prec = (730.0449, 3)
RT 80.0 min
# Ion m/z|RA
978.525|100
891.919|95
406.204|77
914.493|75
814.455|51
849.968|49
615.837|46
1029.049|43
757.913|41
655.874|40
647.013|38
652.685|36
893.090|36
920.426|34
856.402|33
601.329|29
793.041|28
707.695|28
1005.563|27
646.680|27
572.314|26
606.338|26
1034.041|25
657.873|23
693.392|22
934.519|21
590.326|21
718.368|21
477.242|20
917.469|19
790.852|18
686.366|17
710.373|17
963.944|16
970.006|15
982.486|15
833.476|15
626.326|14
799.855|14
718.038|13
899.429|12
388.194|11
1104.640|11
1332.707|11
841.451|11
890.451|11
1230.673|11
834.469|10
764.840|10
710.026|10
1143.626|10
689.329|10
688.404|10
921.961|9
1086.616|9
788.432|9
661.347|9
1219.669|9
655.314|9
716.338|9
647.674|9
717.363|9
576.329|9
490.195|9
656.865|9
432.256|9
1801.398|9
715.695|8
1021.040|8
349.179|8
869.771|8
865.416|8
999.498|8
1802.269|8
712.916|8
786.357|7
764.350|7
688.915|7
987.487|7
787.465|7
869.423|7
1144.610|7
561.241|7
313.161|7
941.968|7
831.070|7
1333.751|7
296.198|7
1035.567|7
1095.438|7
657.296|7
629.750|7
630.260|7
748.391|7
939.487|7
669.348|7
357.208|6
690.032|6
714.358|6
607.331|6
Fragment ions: 787.465 y7, 601.329 y10(2+) +RQ[Deamidated]E, 657.873 y11(2+) +I, 693.392 y12(2+) +A, 757.913 y13(2+) +E, 814.455 y14(2+) +L, 849.968 y15(2+) +A, 914.493 y16(2+) +E, 978.525 y17(2+) +Q, 652.685 y17(3+), 1029.049 y18(2+) +T, 686.366 y18(3+), 490.195 b4, 561.241 b5 +A, 987.487 b9, 841.451 y15-17(2+), 970.006 y17-17(2+), 657.296 b6-17
Proposed peptide: MTQEALEAIRQ[Deamidated]EQQALLSK, probability 75%; MTQEALEAIRQEQQ[Deamidated]ALLSK, probability 10%; MTQEALEAIRQEQ[Deamidated]QALLSK, probability 10%
Localization is not certain.
Measured neutral mass: 2187.113 Da

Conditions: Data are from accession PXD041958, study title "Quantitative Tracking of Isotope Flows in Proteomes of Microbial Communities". Conditions of this sample: organism: acid mine drainage microbial community; material: biofilm; time: time point 0; setting: laboratory bioreactor, 40 °C, aerobic. Enzyme used for proteolysis: trypsin. Mass spectrometer LTQ Orbitrap Velos, fragmentation CID.